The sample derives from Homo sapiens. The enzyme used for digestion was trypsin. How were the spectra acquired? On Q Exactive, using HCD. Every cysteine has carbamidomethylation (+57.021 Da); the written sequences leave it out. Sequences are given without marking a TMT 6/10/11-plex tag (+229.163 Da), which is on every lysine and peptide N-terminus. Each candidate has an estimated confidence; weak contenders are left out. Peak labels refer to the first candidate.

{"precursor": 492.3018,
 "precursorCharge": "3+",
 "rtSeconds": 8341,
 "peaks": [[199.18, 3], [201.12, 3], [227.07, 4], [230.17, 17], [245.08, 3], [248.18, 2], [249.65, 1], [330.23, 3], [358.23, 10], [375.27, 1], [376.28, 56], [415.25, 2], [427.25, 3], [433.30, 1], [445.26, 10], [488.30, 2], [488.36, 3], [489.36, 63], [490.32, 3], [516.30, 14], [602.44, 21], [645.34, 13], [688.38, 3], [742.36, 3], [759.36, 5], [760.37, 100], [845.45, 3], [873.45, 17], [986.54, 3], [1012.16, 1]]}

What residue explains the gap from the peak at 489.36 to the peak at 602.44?
Peak-to-peak difference 113.08; matches leucine or isoleucine (L/I), residue mass 113.08.

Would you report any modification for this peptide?
The answer is no.

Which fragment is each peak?
760.37 -> b(5); 489.36 -> y(2); 376.28 -> y(1); 602.44 -> y(3); 230.17 -> whole tag; 873.45 -> b(6); 516.30 -> b(3); 645.34 -> b(4); 445.26 -> b(2); 358.23 -> b(1); 227.07 -> internal ED-H2O; 427.25 -> b(2)-H2O; 845.45 -> a(6); 330.23 -> a(1); 986.54 -> b(7); 245.08 -> internal ED; 742.36 -> b(5)-H2O; 488.30 -> a(3)

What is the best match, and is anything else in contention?
QSAEDILLK
Estimated confidence: 0.99